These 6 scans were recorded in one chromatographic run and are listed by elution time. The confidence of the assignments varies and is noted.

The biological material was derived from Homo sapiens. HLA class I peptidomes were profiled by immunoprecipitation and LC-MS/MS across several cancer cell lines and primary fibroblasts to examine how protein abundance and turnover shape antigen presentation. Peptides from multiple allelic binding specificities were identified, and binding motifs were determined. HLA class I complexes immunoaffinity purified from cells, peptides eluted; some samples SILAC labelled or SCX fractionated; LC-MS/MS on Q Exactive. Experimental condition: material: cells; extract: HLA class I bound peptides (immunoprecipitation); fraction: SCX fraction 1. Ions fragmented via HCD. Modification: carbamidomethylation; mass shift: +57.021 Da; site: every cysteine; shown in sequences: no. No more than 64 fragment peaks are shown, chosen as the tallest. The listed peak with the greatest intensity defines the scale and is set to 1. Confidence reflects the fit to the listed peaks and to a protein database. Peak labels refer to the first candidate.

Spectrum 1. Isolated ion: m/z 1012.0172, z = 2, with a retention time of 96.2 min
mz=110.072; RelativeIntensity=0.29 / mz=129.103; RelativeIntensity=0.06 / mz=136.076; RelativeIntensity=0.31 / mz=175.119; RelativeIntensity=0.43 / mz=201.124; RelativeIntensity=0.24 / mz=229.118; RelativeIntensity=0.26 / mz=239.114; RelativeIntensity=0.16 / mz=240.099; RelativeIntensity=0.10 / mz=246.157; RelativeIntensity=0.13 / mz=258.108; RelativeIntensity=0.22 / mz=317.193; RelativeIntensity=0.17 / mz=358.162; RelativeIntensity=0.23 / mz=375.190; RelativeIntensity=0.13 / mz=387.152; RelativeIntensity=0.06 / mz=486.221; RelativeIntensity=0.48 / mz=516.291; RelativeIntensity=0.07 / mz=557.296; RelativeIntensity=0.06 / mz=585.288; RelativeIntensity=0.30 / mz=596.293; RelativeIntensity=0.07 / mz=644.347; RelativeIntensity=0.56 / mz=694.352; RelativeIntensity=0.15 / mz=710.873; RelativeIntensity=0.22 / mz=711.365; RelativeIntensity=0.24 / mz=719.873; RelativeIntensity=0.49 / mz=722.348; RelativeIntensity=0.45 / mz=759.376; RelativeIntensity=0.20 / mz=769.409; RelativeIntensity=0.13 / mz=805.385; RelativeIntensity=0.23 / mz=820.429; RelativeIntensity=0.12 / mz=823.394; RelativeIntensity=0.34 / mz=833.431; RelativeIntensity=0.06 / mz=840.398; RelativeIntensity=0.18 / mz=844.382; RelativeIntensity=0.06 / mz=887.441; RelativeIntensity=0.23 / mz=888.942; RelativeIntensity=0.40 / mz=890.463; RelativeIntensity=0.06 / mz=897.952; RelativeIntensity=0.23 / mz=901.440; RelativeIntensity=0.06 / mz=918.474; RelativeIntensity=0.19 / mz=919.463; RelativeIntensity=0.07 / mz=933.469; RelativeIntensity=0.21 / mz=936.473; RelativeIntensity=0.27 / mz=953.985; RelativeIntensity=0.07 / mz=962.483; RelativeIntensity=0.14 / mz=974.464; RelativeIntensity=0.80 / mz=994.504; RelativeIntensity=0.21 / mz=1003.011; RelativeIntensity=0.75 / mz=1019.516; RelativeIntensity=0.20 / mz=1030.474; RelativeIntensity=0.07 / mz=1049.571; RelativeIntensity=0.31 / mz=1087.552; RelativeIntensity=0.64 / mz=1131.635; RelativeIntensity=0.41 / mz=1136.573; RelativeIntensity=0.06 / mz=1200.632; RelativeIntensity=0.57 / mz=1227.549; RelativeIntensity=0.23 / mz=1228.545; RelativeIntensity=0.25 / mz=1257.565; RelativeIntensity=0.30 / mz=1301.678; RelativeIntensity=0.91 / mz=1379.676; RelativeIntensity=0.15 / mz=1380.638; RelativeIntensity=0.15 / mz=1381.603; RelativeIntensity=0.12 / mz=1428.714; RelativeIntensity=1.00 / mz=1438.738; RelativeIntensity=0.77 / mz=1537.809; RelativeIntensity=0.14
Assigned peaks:
110.072,imm. H
175.119,y1
201.124,a2
229.118,b2
239.114,internal HT
240.099,internal EQ-H2O
246.157,y2
258.108,internal EQ
317.193,y3
358.162,b3
387.152,internal Q(deam)EQ
486.221,b4
516.291,y5
557.296,a5
585.288,b5
644.347,y6
694.352,a6
710.873,y13-H2O^2+
711.365,y13-NH3^2+
719.873,y13^2+
722.348,b6
759.376,y7
769.409,y14^2+
805.385,b7-H2O
823.394,b7
833.431,y15^2+
887.441,y8
888.942,y16-H2O^2+
897.952,y16^2+
918.474,b8-H2O
919.463,b8-NH3
936.473,b8
962.483,y17^2+
974.464,y9
1003.011,p-H2O^2+
1049.571,b9
1087.552,y10
1200.632,y11
1301.678,y12
1379.676,b12
1438.738,y13
1537.809,y14
Suggested sequence: VQ(deam)EQVHTLLSQDQAQAAR (prob. 99%)
Protein match: Cytoskeleton-associated protein 4 (CKAP4, Q07065)
Residues: 506-523

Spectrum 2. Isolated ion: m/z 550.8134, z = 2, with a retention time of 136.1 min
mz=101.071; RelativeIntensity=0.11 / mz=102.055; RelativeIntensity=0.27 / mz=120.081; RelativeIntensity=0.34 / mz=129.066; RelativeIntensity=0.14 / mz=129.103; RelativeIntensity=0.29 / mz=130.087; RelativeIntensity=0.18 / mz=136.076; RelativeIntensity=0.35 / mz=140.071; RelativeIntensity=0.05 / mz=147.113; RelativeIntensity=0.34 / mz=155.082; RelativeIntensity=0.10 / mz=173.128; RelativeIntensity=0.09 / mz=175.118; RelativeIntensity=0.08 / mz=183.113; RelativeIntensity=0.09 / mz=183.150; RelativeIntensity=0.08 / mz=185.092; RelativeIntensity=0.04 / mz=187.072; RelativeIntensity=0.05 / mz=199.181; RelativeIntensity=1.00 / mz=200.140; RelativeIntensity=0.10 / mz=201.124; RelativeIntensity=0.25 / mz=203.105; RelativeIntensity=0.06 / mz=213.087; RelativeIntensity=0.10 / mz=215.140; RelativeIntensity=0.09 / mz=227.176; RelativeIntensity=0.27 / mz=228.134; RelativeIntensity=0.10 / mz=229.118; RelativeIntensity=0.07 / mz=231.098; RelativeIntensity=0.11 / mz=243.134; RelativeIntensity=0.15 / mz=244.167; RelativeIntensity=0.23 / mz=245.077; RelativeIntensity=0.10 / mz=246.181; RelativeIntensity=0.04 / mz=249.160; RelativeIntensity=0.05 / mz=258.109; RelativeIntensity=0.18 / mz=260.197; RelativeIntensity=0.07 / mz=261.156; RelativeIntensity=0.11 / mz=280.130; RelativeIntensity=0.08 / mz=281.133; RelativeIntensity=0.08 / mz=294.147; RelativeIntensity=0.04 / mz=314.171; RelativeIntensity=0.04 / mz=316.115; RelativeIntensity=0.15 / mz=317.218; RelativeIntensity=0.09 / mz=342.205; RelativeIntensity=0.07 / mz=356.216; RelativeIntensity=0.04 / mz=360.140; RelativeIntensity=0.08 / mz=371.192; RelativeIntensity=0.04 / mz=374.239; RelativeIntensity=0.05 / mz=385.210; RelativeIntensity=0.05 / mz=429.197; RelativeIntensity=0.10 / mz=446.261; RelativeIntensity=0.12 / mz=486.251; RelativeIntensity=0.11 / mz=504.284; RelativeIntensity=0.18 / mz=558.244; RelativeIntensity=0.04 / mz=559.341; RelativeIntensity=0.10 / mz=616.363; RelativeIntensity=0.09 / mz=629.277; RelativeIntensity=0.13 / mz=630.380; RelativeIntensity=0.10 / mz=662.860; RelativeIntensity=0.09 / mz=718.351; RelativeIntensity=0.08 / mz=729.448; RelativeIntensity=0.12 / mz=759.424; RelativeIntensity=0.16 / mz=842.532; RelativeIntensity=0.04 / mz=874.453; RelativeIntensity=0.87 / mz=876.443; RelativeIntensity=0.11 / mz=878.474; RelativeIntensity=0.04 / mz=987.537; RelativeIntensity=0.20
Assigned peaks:
102.055,imm. E
129.103,y1-H2O
130.087,y1-NH3
147.113,y1
199.181,a2
227.176,b2
246.181,y2
314.171,internal EAI
316.115,internal DEA
317.218,y3
342.205,b3
385.210,internal AIQ(deam)A
429.197,internal LDEA
446.261,y4
559.341,y5
630.380,y6
759.424,y7
874.453,y8
987.537,y9
Suggested sequence: LLDEAIQ(deam)AVK (prob. 99%)
Protein match: Vacuolar protein sorting-associated protein 35 (VPS35, Q96QK1)
Residues: 15-24

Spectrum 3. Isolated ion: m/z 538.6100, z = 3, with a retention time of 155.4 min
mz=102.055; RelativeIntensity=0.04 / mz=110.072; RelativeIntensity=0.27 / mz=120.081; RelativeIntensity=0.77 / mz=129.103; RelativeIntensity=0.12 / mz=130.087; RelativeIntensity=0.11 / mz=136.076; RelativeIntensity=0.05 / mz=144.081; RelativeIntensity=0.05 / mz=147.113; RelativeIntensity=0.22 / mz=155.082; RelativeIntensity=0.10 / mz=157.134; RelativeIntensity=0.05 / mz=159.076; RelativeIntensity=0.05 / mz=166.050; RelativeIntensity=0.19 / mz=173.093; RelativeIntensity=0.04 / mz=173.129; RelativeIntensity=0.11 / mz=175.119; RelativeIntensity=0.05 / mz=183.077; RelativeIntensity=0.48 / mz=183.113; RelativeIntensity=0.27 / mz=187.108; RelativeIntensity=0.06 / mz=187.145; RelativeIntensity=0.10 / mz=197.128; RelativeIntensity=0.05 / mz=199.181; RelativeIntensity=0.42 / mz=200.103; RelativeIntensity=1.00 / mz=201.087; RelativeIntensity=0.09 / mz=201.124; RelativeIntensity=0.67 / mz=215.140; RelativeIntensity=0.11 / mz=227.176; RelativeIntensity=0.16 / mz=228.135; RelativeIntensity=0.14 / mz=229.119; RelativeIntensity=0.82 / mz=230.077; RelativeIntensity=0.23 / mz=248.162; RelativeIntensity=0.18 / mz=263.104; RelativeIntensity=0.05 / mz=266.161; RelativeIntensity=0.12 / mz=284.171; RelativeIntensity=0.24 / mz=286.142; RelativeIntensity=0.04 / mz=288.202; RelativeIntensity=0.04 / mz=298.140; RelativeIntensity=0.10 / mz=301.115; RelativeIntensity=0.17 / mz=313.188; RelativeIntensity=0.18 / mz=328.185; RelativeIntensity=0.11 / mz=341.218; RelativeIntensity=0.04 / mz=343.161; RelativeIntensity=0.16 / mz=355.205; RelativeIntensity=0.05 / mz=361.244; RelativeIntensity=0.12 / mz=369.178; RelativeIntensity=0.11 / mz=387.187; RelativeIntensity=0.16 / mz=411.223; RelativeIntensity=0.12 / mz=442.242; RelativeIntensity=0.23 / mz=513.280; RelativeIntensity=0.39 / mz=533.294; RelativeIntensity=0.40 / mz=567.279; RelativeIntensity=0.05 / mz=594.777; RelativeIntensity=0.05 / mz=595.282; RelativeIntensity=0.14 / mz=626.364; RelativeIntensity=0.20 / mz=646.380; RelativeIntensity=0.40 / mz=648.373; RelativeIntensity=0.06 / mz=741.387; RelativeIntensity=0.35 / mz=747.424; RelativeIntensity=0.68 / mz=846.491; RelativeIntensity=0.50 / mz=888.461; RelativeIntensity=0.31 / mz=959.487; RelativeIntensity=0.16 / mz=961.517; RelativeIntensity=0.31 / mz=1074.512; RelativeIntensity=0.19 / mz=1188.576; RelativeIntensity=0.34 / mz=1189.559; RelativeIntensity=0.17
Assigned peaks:
110.072,imm. H
120.081,imm. F
129.103,y1-H2O
130.087,y1-NH3
147.113,y1
159.076,internal AS
183.077,b2-NH3
199.181,internal II-CO
200.103,b2
201.124,internal N(deam)L-CO
227.176,internal II
228.135,internal IN
229.119,internal N(deam)L
230.077,internal ND
263.104,internal FN(deam)
266.161,y2-H2O
284.171,y2
301.115,internal NDA
313.188,b3
341.218,internal IIN
343.161,internal IND
355.205,y3
387.187,internal N(deam)LAS
442.242,y4
513.280,y5
594.777,y11^2+
626.364,y6
741.387,y7
888.461,y8
959.487,y9
1074.512,y10
1188.576,y11
Suggested sequence: AQIINDAFN(deam)LASAHK (prob. 90%)
Protein match: Aminopeptidase N (ANPEP, P15144)
Residues: 659-673

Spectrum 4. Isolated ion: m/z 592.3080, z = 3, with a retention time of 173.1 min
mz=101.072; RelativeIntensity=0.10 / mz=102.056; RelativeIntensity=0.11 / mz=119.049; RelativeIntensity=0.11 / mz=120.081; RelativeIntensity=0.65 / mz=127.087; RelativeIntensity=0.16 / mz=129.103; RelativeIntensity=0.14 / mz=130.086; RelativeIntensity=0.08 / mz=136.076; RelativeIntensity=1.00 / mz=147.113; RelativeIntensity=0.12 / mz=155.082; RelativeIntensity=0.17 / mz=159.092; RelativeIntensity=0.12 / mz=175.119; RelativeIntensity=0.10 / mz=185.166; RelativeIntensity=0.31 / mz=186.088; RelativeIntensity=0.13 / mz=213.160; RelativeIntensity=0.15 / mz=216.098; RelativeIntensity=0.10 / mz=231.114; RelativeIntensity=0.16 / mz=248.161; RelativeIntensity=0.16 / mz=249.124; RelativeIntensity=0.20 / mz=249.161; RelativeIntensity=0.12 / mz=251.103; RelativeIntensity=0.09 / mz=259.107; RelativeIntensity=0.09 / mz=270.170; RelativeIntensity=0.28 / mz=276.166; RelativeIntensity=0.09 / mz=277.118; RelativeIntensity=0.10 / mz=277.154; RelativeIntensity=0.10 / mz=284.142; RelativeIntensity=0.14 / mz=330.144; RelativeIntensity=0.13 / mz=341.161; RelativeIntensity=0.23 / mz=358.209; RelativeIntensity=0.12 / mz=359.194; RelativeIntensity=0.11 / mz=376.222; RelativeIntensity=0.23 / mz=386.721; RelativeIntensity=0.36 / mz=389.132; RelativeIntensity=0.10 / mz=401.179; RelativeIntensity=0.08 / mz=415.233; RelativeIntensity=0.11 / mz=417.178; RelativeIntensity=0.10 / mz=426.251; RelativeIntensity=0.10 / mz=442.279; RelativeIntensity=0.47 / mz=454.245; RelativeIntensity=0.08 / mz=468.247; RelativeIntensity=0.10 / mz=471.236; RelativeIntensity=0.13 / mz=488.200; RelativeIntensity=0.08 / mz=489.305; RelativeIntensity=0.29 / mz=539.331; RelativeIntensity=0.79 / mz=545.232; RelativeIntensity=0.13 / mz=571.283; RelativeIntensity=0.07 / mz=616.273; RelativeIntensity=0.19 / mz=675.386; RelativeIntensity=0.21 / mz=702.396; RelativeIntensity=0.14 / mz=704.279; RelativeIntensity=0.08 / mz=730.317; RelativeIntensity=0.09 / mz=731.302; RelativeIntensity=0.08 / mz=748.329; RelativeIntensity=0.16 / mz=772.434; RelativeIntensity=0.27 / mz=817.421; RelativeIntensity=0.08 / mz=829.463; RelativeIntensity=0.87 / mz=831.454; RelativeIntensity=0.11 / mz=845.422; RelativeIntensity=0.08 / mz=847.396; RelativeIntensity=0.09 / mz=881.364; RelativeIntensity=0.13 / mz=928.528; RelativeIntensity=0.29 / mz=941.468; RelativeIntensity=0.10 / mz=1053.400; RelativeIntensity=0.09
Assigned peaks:
101.072,imm. Q
102.056,a1
120.081,imm. F
127.087,internal GP-CO
129.103,y1-H2O
130.086,y1-NH3
147.113,y1
155.082,internal GP
159.092,imm. W
186.088,internal AN
216.098,internal SQ
248.161,y2
249.124,a2
259.107,b2-H2O
277.118,b2
284.142,internal PW
330.144,b3-H2O
341.161,internal GPW
358.209,y3-H2O
359.194,y3-NH3
376.222,y3
386.721,y6^2+
401.179,internal SQAN
415.233,y7^2+
417.178,b4-H2O
454.245,internal GPWI
489.305,y4
545.232,b5-H2O
616.273,b6-H2O
675.386,y5
730.317,b7-H2O
731.302,b7-NH3
748.329,b7
772.434,y6
829.463,y7
847.396,b8
928.528,y8
Suggested sequence: Q(deam)FASQANVVGPWIQTK (prob. 90%) or QFASQAN(deam)VVGPWIQTK (prob. 5%)
Localization is not certain.
Protein match: Alpha-actinin-4 (ACTN4, O43707)
Residues: 653-668

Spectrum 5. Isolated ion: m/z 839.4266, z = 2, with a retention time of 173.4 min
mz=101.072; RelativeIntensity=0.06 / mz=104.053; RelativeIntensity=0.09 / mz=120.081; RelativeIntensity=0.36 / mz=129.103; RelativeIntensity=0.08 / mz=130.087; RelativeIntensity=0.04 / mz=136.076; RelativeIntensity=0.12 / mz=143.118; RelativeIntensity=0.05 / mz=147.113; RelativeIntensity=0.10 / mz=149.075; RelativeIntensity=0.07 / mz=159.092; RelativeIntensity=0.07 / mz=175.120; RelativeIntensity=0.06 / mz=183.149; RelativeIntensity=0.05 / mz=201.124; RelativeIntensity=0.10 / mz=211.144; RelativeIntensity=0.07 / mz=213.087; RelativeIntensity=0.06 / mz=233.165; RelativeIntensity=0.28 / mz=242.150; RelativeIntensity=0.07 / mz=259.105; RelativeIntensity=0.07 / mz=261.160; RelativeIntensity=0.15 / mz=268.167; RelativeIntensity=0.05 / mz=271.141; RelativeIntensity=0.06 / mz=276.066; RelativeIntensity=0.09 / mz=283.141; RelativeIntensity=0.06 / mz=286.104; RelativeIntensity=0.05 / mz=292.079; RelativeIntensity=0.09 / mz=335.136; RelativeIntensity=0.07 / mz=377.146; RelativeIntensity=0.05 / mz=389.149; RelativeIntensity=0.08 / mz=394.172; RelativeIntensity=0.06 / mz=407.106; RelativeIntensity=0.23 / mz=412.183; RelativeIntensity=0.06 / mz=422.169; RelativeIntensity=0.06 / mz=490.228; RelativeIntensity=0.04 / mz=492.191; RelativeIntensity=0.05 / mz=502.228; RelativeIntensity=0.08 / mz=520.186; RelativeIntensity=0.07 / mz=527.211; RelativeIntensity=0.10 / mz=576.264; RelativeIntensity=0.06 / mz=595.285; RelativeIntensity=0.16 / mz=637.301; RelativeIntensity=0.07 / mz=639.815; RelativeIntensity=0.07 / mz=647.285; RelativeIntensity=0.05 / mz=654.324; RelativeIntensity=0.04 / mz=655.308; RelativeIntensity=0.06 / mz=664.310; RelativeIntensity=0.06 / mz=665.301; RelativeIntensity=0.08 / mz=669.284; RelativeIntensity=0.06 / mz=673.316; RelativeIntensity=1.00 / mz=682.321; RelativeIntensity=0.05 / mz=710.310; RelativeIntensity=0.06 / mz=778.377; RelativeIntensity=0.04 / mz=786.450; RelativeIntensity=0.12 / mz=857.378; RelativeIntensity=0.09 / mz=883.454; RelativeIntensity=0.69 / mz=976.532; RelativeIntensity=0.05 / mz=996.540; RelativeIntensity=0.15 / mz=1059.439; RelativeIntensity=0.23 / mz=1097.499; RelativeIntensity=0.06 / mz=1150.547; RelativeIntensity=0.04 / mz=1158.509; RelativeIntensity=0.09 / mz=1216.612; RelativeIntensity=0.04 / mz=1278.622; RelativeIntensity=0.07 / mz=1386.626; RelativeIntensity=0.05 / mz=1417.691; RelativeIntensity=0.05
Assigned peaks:
101.072,imm. Q
120.081,imm. F
129.103,y1-H2O
130.087,y1-NH3
136.076,imm. Y
147.113,y1
183.149,internal IP-CO
201.124,internal LS
211.144,internal IP
233.165,a2
259.105,internal SNG
261.160,b2
268.167,internal IPG
335.136,internal NGY
412.183,internal PGQ(deam)Q
422.169,internal SNGY
502.228,b5-NH3
527.211,internal PGQ(deam)QD
576.264,y5
654.324,a6
655.308,y6-H2O
664.310,b6-H2O
665.301,b6-NH3
673.316,y6
682.321,b6
778.377,b7-NH3
883.454,y8
996.540,y9
1216.612,y11
1417.691,y13
Suggested sequence: FLSNGYIPIPGQ(deam)QDK (prob. 50%) or FLSNGYIPIPGQQ(deam)DK (prob. 45%)
Localization is not certain.
Protein match: Myosin-10 (MYH10, P35580)
Residues: 309-323

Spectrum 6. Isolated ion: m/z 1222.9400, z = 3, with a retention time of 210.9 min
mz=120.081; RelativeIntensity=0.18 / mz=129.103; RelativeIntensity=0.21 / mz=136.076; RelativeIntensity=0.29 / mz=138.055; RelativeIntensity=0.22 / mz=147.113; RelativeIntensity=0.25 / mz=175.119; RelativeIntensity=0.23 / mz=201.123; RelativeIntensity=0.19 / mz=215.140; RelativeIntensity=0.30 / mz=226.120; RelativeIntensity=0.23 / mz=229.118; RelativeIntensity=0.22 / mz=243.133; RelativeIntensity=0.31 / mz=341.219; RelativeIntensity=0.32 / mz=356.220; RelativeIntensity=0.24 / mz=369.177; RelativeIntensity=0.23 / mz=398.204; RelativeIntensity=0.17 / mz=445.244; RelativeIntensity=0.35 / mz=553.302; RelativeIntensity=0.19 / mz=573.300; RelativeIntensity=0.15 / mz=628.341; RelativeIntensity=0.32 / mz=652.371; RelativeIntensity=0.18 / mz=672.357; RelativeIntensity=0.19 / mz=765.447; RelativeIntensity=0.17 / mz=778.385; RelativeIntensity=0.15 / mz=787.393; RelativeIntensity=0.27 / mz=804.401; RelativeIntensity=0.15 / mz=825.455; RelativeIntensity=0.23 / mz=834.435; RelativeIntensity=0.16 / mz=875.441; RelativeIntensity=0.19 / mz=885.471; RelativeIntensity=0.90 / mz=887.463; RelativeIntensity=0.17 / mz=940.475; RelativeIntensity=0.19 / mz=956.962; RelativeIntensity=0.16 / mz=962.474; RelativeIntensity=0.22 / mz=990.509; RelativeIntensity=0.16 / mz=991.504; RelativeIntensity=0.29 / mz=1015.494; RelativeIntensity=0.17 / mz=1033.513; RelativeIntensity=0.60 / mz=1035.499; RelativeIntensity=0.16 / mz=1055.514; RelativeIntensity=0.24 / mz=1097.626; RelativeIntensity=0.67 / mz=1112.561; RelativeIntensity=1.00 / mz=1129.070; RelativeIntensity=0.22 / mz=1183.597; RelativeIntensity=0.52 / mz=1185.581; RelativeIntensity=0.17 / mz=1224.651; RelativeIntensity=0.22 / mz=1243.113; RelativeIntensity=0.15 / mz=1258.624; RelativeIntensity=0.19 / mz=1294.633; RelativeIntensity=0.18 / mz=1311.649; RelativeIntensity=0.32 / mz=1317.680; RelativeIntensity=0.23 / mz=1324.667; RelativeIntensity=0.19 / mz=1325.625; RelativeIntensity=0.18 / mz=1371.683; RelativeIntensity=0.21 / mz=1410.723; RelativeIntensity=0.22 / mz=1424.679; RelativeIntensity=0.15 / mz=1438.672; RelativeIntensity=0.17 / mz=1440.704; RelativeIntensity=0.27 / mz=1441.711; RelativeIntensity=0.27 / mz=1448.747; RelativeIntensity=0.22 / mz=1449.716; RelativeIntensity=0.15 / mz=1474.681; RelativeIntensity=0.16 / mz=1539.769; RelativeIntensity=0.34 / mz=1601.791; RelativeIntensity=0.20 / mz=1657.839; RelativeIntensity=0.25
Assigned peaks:
129.103,y1-H2O
147.113,y1
201.123,internal SI
215.140,internal IT
226.120,b2
229.118,internal VE
445.244,y5
573.300,y6
778.385,b17-NH3^2+
787.393,y8
804.401,b8
834.435,b18-H2O^2+
875.441,b9
940.475,y19^2+
962.474,b10
1015.494,y10
1033.513,b11
1112.561,y11
1183.597,y12
1258.624,b13
1294.633,y13-NH3
1311.649,y13
1317.680,b28-NH3^2+
1410.723,y14
1539.769,y15
Suggested sequence: PQGHIGVDASAPQIGGSITGPSVEVQAPDIDVQGPGSK as its M+1 isotope (prob. 70%) or PQGHIGVDASAPQ(deam)IGGSITGPSVEVQAPDIDVQGPGSK (prob. 15%)
The extra dalton could be deamidation or an isotope peak.
Protein match: Neuroblast differentiation-associated protein AHNAK (AHNAK, Q09666)
Residues: 391-428